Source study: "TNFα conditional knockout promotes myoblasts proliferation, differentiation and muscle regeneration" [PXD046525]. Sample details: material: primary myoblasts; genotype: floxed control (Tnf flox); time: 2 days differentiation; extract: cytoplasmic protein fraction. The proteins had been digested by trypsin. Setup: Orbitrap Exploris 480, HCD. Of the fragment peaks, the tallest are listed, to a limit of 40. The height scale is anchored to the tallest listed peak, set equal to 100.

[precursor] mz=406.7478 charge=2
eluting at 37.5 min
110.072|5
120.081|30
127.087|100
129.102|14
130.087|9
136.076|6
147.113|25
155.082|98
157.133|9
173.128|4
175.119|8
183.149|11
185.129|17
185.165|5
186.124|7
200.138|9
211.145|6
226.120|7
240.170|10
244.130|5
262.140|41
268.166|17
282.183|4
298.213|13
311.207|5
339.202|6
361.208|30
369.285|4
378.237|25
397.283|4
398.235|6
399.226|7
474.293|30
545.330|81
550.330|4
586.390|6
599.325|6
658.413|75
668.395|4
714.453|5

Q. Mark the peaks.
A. 127.087 = a2, 129.102 = y1-18, 130.087 = y1-17, 147.113 = y1, 155.082 = b2, 157.133 = internal LA-28, 183.149 = internal PL-28, 185.129 = internal LA, 211.145 = internal PL, 240.170 = a3, 244.130 = y2-18, 262.140 = y2, 268.166 = b3, 282.183 = internal PLA, 298.213 = internal LAL, 311.207 = a4, 339.202 = b4, 361.208 = y3, 378.237 = y7(2+), 397.283 = internal LALV, 398.235 = parent-17(2+), 399.226 = internal ALVD, 474.293 = y4, 545.330 = y5, 658.413 = y6

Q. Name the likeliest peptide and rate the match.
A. GPLALVDK (confident, 99%)

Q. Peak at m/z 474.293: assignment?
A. Ion: y4. m/z: 474.293. Corresponds to the last 4 residues (LVDK), charge 1+.

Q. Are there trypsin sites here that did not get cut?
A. No missed sites.

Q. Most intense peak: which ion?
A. Ion a2 is the peak at m/z 127.087: the first 2 residues (GP), charge 1+, minus CO.

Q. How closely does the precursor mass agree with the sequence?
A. Calculation gives m/z 406.7475, hence an error of +0.9 ppm.